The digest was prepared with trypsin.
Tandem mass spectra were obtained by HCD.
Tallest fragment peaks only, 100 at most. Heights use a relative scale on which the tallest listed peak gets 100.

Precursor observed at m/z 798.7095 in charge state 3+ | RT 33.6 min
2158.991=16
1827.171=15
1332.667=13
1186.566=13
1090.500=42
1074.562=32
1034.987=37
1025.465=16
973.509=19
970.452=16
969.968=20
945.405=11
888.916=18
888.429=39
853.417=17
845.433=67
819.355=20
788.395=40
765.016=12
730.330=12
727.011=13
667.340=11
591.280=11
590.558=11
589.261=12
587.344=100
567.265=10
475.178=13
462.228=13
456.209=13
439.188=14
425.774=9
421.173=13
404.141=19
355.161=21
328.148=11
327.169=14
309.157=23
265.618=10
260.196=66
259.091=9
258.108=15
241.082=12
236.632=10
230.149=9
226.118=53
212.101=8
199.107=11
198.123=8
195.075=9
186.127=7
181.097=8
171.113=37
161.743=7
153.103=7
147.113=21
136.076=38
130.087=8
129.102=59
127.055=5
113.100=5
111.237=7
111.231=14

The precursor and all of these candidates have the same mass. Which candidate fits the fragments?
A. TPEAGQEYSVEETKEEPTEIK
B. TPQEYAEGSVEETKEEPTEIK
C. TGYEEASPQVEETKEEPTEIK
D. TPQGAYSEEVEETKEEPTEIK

Option B, TPQEYAEGSVEETKEEPTEIK.

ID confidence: 99%
Peak identities: y1-H2O 129.102 | y1-NH3 130.087 | imm Y 136.076 | y1 147.113 | a2 171.113 | b2-H2O 181.097 | internal-PQ-CO 198.123 | b2 199.107 | internal-PQ 226.118 | internal-TK 230.149 | internal-EE-H2O 241.082 | internal-QE 258.108 | internal-EE 259.091 | y2 260.196 | b3-H2O 309.157 | b3 327.169 | internal-PQE 355.161 | internal-QEY 421.173 | b4-NH3 439.188 | b4 456.209 | y5 587.344 | internal-PQEYA 589.261 | y14++ 788.395 | b7 819.355 | y7 845.433 | y16++ 888.429 | b9-H2O 945.405 | y17++ 969.968 | y8 973.509 | y18-H2O++ 1025.465 | y9 1074.562 | y10-NH3 1186.566 | y11 1332.667